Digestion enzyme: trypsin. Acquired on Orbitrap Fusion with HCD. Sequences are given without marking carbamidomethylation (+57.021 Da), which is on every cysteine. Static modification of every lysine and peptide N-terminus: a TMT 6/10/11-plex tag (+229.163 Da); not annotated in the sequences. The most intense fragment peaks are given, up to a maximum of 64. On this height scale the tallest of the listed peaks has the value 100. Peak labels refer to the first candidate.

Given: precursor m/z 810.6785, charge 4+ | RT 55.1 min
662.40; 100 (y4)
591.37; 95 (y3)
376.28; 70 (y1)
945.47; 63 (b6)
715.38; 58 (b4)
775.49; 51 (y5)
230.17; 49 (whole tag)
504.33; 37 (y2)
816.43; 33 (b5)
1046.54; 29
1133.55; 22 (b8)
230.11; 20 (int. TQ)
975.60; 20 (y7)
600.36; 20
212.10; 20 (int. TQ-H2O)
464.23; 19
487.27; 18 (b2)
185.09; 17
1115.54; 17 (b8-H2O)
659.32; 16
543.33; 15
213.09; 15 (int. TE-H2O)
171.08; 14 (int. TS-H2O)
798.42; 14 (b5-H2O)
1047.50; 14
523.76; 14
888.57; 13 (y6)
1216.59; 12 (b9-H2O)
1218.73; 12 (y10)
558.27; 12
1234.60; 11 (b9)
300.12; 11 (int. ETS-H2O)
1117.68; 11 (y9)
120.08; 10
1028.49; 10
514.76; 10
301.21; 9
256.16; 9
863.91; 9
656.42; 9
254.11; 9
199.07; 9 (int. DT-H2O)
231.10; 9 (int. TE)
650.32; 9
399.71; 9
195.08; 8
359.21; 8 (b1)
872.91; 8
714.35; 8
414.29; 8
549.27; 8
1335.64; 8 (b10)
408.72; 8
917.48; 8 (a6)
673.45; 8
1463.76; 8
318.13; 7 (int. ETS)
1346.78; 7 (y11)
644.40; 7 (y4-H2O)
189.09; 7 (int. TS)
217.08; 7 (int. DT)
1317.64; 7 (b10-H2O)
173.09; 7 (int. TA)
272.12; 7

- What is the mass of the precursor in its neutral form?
  The calculation (m/z − 1.00728) × 4 returns 3238.685 Da.

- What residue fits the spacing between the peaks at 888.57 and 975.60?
  The match is serine (S): gap 87.03, residue mass 87.03.

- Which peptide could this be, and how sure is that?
  EQLDTETSTTQSETIQTAASLLASQK (prob. 99%)

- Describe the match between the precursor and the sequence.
  From the calculated m/z, 810.6778, an error of +0.8 ppm follows.